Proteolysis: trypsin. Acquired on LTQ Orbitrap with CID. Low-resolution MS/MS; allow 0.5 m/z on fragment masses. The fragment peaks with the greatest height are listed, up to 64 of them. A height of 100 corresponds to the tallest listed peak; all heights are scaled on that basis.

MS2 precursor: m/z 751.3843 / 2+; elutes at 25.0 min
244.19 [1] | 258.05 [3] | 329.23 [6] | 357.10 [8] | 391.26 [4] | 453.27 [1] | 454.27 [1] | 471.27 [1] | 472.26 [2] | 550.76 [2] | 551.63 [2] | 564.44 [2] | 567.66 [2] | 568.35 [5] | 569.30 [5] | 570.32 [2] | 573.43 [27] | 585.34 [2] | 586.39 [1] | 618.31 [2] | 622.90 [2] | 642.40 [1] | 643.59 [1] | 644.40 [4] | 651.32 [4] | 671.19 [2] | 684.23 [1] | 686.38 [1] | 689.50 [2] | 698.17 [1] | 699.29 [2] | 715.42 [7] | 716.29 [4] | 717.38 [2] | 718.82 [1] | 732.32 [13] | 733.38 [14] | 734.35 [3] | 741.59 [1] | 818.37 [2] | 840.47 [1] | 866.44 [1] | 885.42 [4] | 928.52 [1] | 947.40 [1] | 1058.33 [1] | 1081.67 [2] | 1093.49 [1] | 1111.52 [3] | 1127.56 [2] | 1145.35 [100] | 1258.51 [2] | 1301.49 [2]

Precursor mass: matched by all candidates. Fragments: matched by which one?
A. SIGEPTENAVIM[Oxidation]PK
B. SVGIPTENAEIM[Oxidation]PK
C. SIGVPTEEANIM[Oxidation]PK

Answer: C
Looking at matched b and y ions, we get 9 for A, 11 for B and 17 for C.

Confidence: 99%
Ions assigned: 1145.35 y10, 573.43 y10^2, 357.10 b4, 329.23 a4, 391.26 y3, 651.32 y12^2, 1111.52 b11, 258.05 b3, 1258.51 b12, 1301.49 y12, 1127.56 y10-18, 618.31 y5, 818.37 y7, 684.23 b7